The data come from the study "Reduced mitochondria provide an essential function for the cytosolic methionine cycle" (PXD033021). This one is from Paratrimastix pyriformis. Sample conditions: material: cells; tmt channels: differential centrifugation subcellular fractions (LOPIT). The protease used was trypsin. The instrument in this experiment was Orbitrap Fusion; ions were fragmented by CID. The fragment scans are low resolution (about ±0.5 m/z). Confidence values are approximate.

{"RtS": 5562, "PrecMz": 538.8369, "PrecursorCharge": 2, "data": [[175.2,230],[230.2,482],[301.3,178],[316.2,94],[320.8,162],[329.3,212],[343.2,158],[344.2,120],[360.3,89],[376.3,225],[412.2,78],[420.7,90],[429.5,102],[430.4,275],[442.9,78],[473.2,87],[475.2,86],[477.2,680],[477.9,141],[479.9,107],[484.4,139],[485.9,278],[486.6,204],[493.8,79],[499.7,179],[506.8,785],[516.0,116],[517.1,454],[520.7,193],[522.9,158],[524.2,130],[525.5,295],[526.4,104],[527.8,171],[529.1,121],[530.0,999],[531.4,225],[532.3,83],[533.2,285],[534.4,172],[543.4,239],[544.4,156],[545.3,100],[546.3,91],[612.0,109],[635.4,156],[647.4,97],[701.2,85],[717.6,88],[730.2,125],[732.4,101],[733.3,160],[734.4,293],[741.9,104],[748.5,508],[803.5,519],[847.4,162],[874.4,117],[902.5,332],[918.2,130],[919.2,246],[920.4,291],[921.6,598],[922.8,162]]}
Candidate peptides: {"[TMT6plex]-VTIPYVR": "98%"}
Modifications: a TMT 6/10/11-plex tag on the N-terminus
Monoisotopic mass: 1075.6593 Da
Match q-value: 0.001
Source protein: DNA-directed RNA polymerase subunit beta (PAPYR_7509, A0ABQ8UHD9)
Protein's organism: Paratrimastix pyriformis
Precursor neutral mass: 1075.659 Da
Peaks accounted for: 175.2 (y1); 647.4 (y5); 748.5 (y6); 329.3 (b1); 430.4 (b2); 543.4 (b3); 803.5 (b5); 902.5 (b6); 412.2 (b2-18); 301.3 (a1); 530.0 (parent-18^2)